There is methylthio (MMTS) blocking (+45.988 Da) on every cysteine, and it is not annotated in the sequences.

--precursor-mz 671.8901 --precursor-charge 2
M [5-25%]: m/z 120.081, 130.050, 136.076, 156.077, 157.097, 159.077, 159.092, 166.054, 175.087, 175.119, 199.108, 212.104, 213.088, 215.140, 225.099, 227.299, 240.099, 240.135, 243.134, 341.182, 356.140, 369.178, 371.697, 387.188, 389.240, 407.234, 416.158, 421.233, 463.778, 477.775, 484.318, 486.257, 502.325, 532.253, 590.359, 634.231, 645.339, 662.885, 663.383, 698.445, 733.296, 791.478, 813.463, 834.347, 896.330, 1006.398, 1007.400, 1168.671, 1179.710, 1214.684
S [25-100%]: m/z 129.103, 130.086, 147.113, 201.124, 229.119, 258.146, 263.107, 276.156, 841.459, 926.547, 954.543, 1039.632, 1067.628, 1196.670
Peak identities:
129.103: y1-H2O
130.086: y1-NH3
136.076: immonium Y
147.113: y1
213.088: internal PD
215.140: internal IE-CO
243.134: internal IE
258.146: y2-H2O
276.156: y2
371.697: b6 2+
389.240: y3
421.233: b7 2+
477.775: b8 2+
484.318: y8 2+
502.325: y4
532.253: b4
590.359: y10 2+
645.339: b5
662.885: prec-H2O 2+
663.383: prec-NH3 2+
698.445: y6
813.463: a7
841.459: b7
926.547: a8
954.543: b8
1039.632: a9
1067.628: b9
1168.671: a10
1179.710: y10
1196.670: b10
Peptide call: YPDRIPVIIEK, 0.99
Modifications: none
Formula: C63H103N15O17
Calculated monoisotopic mass: 1341.7656 Da
Backbone bonds with an ion: 9 of 10
Protein match: Autophagy-related protein 8h (ATG8H, Q8S925)
Position in protein: 28-38
Precursor neutral mass: 1341.766 Da
Order not fixed by the main ion series: P2-D3

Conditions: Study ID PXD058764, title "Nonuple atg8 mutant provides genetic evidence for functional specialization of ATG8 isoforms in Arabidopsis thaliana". Species sampled: Arabidopsis thaliana. Conditions of this sample: strain: Col-0; material: seedlings, 7-day-old; extract: streptavidin pull-down of biotinylated proteins, on-bead trypsin digest. The protease here was trypsin. Acquired on Orbitrap Exploris 480 with HCD.